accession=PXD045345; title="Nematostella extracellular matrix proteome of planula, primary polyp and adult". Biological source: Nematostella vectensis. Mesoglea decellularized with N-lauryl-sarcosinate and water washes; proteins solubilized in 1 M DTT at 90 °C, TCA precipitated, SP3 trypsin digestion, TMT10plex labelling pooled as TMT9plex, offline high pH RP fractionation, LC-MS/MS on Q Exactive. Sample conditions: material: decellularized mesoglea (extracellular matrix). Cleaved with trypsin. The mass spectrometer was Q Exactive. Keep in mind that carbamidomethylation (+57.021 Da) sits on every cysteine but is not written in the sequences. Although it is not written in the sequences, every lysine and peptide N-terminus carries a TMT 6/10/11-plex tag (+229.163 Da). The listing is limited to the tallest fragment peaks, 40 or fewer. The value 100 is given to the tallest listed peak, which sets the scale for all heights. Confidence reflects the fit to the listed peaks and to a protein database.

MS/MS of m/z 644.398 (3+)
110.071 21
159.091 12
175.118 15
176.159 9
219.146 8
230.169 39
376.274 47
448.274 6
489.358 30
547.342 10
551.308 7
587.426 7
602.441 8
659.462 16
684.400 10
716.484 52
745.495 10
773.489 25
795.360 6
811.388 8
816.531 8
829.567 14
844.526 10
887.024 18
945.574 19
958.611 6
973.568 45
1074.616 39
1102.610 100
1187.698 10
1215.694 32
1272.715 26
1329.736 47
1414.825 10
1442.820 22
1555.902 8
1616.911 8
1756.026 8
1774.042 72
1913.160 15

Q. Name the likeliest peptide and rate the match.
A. KGEAEELGGLIK (secure)

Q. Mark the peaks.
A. b6 = 1102.610 | y5 = 716.484 | y1 = 376.274 | b9 = 1329.736 | b5 = 973.568 | a6 = 1074.616 | whole tag = 230.169 | b7 = 1215.694 | y2 = 489.358 | b8 = 1272.715 | b3 = 773.489 | b10 = 1442.820 | a5 = 945.574 | y4 = 659.462 | y6 = 829.567 | a7 = 1187.698 | a10 = 1414.825 | a3 = 745.495 | b4 = 844.526 | b11 = 1555.902 | y3 = 602.441 | a4 = 816.531 | b1 = 587.426 | y7 = 958.611

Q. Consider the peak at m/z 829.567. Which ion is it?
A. At m/z 829.567: y6, corresponding to the last 6 residues (LGGLIK), charge 1+.

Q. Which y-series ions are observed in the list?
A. y1, y2, y3, y4, y5, y6 and y7.

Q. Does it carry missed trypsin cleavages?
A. The peptide has 1, after K1.

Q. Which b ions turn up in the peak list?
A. b1, b3, b4, b5, b6, b7, b8, b9, b10 and b11.